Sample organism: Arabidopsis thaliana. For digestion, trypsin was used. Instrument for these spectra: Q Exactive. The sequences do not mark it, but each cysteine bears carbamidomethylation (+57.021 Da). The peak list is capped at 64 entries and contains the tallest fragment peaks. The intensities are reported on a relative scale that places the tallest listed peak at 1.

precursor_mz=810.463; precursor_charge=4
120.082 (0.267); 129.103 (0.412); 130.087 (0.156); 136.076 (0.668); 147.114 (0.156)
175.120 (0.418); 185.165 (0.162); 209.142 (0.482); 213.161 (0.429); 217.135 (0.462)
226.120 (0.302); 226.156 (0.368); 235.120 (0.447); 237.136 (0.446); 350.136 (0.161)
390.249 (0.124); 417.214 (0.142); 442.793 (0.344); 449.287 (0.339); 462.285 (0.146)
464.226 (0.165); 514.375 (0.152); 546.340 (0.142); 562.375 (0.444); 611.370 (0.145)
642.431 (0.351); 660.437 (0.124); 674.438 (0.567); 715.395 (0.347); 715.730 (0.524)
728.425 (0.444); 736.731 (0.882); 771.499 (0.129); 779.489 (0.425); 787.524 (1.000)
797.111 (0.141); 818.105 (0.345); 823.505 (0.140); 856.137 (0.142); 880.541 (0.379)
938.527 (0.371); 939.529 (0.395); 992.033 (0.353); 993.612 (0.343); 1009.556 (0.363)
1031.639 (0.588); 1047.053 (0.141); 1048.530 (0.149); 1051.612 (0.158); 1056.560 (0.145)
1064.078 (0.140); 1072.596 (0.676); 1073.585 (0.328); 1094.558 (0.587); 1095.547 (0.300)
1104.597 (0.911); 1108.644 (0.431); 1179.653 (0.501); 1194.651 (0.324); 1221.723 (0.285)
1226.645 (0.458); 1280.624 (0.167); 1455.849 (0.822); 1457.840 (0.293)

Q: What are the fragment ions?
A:
immonium F	120.082
y1	175.120
internal VL-CO	185.165
internal HV-CO	209.142
internal VL	213.161
internal PQ	226.120
b2	226.156
internal PH	235.120
internal HV	237.136
y6 2+	390.249
b8 2+	442.793
internal HVLV	449.287
b4	462.285
y4	514.375
internal PHVLV	546.340
y10 2+	611.370
y5	642.431
b6	674.438
y12 2+	728.425
y19 3+	736.731
y6	779.489
b7	787.524
y21 3+	818.105
y7	880.541
y16-H2O 2+	939.529
y17 2+	992.033
y8	993.612
b18 2+	1009.556
b9	1031.639
y18-H2O 2+	1047.053
y19-CH4SO 2+	1072.596
y19 2+	1104.597
y9	1108.644
y21-CH4SO 2+	1194.651
y10	1221.723
y21 2+	1226.645
y12	1455.849

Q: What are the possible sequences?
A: KPHVLVIPFPQSGHM(+15.99)VPHLDLTHQILLR (confidence 0.99)

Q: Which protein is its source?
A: Flavonol 7-O-rhamnosyltransferase (UGT89C1, Q9LNE6), residues 8 to 35 (not unique: other genes encoding it, 2).

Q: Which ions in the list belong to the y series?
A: y1, y4, y5, y6, y7, y8, y9, y10, y12, y17, y19 and y21.

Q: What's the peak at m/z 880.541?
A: For m/z 880.541, the assignment is y7: the last 7 residues (THQILLR), charge 1+.

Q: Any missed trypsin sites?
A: The peptide contains none.